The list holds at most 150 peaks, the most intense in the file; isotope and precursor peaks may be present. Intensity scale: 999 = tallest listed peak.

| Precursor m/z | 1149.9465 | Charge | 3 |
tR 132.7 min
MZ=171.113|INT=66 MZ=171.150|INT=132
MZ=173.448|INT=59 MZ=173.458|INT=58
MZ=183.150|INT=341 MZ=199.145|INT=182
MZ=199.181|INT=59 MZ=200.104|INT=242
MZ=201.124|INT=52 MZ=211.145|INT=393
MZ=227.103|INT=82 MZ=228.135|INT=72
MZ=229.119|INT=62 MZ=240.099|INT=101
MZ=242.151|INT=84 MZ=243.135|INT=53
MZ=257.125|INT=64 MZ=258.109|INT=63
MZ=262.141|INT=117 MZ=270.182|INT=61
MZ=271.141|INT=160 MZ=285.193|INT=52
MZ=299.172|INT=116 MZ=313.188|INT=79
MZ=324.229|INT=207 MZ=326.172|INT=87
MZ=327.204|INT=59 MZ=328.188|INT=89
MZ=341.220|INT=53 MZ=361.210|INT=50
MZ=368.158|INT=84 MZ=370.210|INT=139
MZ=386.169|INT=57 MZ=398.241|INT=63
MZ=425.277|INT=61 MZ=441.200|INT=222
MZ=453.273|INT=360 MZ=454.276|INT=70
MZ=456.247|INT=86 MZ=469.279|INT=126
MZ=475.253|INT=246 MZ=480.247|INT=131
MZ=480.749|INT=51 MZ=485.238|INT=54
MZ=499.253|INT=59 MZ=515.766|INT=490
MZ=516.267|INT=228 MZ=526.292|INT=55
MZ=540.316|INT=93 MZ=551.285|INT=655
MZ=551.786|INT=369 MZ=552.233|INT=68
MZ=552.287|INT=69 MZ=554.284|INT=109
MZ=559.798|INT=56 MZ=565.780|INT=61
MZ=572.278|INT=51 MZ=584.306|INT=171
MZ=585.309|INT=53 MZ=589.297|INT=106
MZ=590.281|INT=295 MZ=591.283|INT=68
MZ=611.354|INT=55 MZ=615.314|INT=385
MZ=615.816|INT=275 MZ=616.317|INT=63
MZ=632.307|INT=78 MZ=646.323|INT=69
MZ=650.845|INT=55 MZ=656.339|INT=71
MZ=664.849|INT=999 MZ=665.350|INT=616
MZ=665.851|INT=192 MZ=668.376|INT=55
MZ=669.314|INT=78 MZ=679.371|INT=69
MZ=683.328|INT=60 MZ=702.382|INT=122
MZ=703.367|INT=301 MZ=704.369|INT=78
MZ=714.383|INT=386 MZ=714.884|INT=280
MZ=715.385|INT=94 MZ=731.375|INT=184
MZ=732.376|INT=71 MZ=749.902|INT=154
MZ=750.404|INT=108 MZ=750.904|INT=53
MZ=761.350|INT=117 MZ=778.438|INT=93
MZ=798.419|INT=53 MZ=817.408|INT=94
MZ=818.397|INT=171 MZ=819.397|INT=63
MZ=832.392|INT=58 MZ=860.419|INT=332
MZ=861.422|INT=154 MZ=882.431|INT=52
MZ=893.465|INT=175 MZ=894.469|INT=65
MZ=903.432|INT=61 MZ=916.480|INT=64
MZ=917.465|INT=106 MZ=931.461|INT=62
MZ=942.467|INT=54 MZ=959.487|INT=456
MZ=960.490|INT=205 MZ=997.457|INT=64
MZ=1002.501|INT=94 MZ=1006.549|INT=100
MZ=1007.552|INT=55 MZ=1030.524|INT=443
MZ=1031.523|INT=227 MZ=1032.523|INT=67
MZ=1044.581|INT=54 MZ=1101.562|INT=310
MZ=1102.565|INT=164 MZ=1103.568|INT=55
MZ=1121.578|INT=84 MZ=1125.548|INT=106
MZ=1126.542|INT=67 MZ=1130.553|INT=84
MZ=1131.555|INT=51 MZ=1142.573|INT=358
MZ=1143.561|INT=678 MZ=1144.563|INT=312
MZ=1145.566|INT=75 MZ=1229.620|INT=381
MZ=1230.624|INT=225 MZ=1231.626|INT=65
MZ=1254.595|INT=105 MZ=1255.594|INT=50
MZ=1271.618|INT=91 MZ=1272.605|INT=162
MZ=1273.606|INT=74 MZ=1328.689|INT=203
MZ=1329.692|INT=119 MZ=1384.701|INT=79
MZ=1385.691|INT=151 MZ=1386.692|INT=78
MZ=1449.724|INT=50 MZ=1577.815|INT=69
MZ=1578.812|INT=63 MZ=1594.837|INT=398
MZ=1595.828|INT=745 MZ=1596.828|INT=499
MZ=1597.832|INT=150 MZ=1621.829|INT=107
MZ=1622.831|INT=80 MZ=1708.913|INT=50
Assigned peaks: 262.14 y2; 361.21 y3; 475.25 y4; 590.28 y5; 703.37 y6; 818.40 y7; 917.47 y8; 1143.56 y10; 572.28 y10²⁺; 1272.61 y11; 1385.69 y12; 1595.83 y14; 798.42 y14²⁺; 1708.91 y15; 199.15 b2; 328.19 b3; 456.25 b4; 584.31 b5; 731.38 b6; 860.42 b7; 959.49 b8; 1030.52 b9; 1101.56 b10; 1229.62 b11; 1328.69 b12; 1125.55 y10-H2O; 1254.60 y11-H2O; 1577.82 y14-H2O; 942.47 b8-NH3; 171.15 a2; 200.10 int AAG; 242.15 int VAA; 270.18 int VVA; 271.14 int AAQ; 299.17 int AQV; 313.19 int AAGL; 324.23 int LIP; 326.17 int PEV; 327.20 int QVV; 341.22 int VVAA; 368.16 int EQQ-H2O; 370.21 int VAAQ; 386.17 int EQQ; 398.24 int AQVV; 441.20 int PEVD; 453.27 int PIIE; 485.24 int VEQQ; 554.28 int PEVDI; 669.31 int PEVDIN[Deamidated]; 679.37 int PIIEPE; 454.28 int PIIE M+1; 585.31 b5 M+1; 591.28 y5 M+1; 704.37 y6 M+1; 732.38 b6 M+1; 819.40 y7 M+1; 861.42 b7 M+1; 960.49 b8 M+1; 1031.52 b9 M+1; 1032.52 b9 M+2; 1102.57 b10 M+1; 1103.57 b10 M+2; 1126.54 y10-H2O M+1; 1144.56 y10 M+1; 1145.57 y10 M+2; 1230.62 b11 M+1; 1231.63 b11 M+2; 1255.59 y11-H2O M+1; 1273.61 y11 M+1; 1329.69 b12 M+1; 1386.69 y12 M+1; 1578.81 y14-H2O M+1; 1596.83 y14 M+1; 1597.83 y14 M+2
Interpretation: VVEQQFEVAAQVVAAGLIPIIEPEVDIN[Deamidated]NVDK
Posterior probability: 95%
Chemical formula: C155H251N37O51
Calculated mass: 3446.8185 Da
Precursor mass error: -0.2 ppm
Measured neutral mass: 3446.818 Da

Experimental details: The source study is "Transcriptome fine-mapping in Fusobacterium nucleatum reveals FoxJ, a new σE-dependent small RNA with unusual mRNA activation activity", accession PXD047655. organism=Fusobacterium nucleatum subsp. nucleatum ATCC 23726. Recorded for this sample: strain: ATCC 23726; material: cells; genome: NZ_CP028109.1. Enzyme: trypsin. MS2 spectra: HCD, acquired on Orbitrap Fusion.